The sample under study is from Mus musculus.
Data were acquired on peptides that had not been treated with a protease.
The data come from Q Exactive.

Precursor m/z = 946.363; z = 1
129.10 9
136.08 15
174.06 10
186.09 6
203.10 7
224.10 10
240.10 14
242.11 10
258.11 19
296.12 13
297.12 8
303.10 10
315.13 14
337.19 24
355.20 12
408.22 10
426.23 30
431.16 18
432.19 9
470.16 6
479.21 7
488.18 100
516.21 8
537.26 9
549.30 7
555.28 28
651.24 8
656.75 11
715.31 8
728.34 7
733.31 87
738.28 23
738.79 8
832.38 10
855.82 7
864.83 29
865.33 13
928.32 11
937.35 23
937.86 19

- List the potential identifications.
  (+42.01)-MEQGYGGY
Match probability: 0.99

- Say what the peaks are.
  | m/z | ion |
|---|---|
| 488.18 | b4 |
| 431.16 | b3 |
| 136.08 | imm. Y |
| 315.13 | internal EQG |
| 296.12 | y3 |
| 303.10 | b2 |
| 174.06 | b1 |
| 516.21 | y5 |
| 297.12 | internal EQG-H2O |
| 651.24 | b5 |
| 470.16 | b4-H2O |

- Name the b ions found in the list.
  b1, b2, b3, b4 and b5.

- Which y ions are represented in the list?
  y3 and y5.

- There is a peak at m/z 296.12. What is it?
  The peak at m/z 296.12 comes from y3, that is, the last 3 residues (GGY), charge 1+.

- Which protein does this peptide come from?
  A-kinase anchor protein 8 (Akap8, Q9DBR0), residues 1 to 8.